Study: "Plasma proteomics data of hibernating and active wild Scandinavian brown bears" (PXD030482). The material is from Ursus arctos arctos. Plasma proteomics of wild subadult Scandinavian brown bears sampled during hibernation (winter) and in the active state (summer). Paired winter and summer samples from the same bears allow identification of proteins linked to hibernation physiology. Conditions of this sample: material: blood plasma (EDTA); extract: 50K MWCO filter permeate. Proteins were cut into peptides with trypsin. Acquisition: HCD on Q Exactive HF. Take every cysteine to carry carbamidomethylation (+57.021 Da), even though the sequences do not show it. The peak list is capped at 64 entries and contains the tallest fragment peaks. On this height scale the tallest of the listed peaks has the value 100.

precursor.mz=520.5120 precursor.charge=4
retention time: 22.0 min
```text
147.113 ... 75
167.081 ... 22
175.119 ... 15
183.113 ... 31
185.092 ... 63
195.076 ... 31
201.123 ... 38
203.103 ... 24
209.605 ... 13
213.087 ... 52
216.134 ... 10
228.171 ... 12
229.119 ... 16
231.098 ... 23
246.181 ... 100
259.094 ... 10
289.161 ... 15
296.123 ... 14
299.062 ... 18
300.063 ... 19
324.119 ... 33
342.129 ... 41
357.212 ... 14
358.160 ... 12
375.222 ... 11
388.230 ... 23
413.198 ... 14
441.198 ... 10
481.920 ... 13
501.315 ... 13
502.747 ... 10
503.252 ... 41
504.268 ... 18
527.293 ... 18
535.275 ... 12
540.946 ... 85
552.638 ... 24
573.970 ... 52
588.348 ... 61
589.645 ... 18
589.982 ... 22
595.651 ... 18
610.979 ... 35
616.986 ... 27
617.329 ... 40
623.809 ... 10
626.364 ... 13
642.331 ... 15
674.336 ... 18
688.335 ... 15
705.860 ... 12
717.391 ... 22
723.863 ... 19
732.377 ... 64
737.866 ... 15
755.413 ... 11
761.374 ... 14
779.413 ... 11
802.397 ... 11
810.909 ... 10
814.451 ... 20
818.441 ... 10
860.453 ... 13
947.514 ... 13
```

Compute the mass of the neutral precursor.
M = (m/z − 1.00728) × 4 = 2078.019 Da.

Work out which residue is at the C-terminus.
Residue: lysine (K).

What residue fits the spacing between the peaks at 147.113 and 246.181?
A residue mass of 99.068, that of valine (V), matches the observed gap of 99.068.

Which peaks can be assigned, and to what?
| m/z | ion |
|---|---|
| 246.181 | y2 |
| 540.946 | y13 3+ |
| 147.113 | y1 |
| 732.377 | y6 |
| 573.970 | y14 3+ |
| 213.087 | b2-H2O |
| 503.252 | y12 3+ |
| 342.129 | b3-H2O |
| 201.123 | internal EV-CO |
| 616.986 | y15 3+ |
| 203.103 | a2 |
| 231.098 | b2 |
| 674.336 | b11 2+ |
| 527.293 | internal LRQE |
| 504.268 | y4 |
| 229.119 | internal EV |
| 357.212 | y3-H2O |
| 947.514 | y8 |
| 860.453 | y14 2+ |
| 358.160 | internal DLE |
| 228.171 | y2-H2O |
| 375.222 | y3 |
| 802.397 | y13-NH3 2+ |
| 441.198 | b4-H2O |
| 259.094 | internal EE |
| 216.134 | internal SK |
| 810.909 | y13 2+ |

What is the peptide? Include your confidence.
ETEVLRQEM[Oxidation]SKDLEEVK, 99%

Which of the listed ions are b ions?
b2 and b11.